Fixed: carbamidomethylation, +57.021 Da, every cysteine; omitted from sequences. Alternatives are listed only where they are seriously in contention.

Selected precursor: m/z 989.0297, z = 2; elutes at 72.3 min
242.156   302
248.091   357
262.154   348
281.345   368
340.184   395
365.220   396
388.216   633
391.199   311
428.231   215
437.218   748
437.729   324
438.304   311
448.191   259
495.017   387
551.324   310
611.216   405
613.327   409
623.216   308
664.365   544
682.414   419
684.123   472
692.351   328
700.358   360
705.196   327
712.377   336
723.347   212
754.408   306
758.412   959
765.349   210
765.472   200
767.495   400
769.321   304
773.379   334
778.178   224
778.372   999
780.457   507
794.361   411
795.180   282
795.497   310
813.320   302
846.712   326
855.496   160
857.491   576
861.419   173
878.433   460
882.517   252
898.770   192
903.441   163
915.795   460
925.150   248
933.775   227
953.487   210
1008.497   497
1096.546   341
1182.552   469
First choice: VGLGELLISSDTGAALDAFK - 75%; none of these - 25%
Labelled peaks:
365.220: y3
664.365: y6
1008.497: y10
1182.552: y12
682.414: b7
795.497: b8
882.517: b9
551.324: b6-H2O

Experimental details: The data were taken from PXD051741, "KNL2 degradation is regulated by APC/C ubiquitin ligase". Organism: Arabidopsis thaliana. Conditions of this sample: extract: IgG bead affinity purification, in-gel tryptic digest. Proteins were subjected to digestion with trypsin. Acquisition was done on maXis.